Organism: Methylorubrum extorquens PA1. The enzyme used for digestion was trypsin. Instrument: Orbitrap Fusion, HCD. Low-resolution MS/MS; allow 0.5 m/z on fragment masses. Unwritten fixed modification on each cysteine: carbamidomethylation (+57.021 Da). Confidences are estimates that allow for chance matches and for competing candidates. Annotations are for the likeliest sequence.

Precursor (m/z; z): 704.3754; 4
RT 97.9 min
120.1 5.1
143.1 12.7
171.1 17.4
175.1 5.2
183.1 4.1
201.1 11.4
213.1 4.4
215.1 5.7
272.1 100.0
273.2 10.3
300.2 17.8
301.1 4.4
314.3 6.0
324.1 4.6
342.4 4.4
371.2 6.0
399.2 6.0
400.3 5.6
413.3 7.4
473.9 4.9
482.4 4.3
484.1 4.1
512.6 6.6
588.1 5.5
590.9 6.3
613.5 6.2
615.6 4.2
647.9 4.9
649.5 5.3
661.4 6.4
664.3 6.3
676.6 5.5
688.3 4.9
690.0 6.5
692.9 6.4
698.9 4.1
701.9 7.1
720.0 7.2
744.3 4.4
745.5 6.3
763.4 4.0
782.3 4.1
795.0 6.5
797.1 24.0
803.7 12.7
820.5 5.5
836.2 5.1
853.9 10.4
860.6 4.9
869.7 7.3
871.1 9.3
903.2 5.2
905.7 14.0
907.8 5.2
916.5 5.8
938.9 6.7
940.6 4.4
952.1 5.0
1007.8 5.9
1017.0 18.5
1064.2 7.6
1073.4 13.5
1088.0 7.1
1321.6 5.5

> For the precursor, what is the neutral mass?
From (m/z − 1.00728) × 4 we get 2813.472 Da.

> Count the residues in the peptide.
Number of residues: 27.

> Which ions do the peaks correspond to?
175.1  y1+
797.1  y15++
853.9  y16++
905.7  y26+++
171.1  b2+
300.2  b3+
399.2  b4+
143.1  a2+
272.1  y2+ or a3+
120.1  imm(F)

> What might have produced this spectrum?
1) VAEVLEALNGLLGPHIFPEKADGGDPR: 99%

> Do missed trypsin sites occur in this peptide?
1 left uncut: after K20.

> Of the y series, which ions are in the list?
y1, y15, y16 and y26.

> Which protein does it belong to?
DNA topoisomerase 1 (TopA, A0A2N9ANU1), residues 576 to 602.